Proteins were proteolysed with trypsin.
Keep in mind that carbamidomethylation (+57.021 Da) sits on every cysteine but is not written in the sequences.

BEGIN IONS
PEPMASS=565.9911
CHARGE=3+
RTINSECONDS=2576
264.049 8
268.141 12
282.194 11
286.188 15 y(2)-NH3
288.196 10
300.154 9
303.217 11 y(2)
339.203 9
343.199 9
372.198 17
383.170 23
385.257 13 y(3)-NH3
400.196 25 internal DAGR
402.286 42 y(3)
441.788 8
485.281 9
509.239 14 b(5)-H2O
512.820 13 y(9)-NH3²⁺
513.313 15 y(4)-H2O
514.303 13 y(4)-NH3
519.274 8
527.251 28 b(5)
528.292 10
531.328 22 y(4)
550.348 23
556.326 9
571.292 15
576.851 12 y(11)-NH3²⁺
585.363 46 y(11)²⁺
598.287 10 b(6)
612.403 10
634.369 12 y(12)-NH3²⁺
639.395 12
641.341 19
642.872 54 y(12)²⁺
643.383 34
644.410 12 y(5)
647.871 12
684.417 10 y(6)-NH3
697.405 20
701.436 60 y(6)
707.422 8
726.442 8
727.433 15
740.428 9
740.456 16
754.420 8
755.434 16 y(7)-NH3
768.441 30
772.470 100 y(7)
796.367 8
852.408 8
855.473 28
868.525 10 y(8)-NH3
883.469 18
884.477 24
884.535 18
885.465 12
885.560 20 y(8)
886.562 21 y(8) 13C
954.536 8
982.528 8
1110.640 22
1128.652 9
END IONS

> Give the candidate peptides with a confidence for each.
(-17.03)-QATKDAGRIAGLEVKR (0.99)

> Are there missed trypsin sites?
Missed cleavage count: 3; located after K4, R8 and K15.

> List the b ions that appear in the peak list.
b5 and b6.